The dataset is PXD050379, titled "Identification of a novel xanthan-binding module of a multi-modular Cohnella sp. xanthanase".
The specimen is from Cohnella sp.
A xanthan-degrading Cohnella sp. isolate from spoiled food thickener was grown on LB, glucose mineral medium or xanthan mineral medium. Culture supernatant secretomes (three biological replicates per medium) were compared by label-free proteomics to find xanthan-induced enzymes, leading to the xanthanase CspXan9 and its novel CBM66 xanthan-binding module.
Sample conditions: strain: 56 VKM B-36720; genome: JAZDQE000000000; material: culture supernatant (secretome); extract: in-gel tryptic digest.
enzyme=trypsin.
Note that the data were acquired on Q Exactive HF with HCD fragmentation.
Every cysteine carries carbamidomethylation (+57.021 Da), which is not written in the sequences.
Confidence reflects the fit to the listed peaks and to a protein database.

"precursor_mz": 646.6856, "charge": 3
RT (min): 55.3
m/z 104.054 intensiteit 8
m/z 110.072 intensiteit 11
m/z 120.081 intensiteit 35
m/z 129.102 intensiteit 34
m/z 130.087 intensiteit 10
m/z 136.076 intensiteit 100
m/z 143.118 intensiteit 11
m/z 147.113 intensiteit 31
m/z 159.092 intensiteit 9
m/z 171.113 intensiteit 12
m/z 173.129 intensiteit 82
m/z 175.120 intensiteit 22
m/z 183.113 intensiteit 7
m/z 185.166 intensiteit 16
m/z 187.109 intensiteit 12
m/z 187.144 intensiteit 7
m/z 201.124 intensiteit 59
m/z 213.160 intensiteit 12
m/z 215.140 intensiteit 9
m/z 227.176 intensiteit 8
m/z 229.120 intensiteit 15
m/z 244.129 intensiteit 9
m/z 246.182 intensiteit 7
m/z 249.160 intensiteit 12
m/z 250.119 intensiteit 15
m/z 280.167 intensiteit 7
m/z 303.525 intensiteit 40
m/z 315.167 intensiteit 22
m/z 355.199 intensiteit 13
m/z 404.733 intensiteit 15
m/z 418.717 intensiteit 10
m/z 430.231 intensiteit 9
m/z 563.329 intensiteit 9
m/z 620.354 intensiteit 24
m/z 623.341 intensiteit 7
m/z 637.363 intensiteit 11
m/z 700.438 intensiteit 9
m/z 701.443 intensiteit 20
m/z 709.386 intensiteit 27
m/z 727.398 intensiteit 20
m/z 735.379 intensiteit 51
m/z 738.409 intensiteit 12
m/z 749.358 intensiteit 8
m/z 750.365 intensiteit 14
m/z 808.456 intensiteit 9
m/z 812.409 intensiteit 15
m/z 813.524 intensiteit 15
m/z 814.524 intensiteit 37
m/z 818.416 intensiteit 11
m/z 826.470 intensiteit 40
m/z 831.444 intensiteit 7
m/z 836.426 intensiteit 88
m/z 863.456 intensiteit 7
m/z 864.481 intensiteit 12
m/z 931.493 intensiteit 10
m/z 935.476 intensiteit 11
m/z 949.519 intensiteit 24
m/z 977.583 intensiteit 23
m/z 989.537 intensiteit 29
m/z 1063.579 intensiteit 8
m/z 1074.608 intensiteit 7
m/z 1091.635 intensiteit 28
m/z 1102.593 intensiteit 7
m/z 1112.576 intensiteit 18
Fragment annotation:
ion	m/z
y1	175.120
y4	563.329
y5	620.354
y6	735.379
y7	836.426
y7²⁺	418.717
y8	949.519
y9	1112.576
b2	244.129
b4	430.231
b7	727.398
b8	826.470
b9	989.537
y7-H2O	818.416
y8-H2O	931.493
b7-H2O	709.386
b7-H2O²⁺	355.199
b8-H2O	808.456
b8-H2O²⁺	404.733
int VT-CO	173.129
int VT-H2O	183.113
int SV	187.109
int LT-CO	187.144
int VT	201.124
int LT	215.140
Imm-F	120.081
Imm-Y	136.076
First choice: KDSVPVTVYLTN(+0.98)GFQIR
Probability: 0.99
Mass error: +4.7 ppm
Explained intensity: 58%
Bonds covered: 10 of 16
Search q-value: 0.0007
Observed mass: 1937.035 Da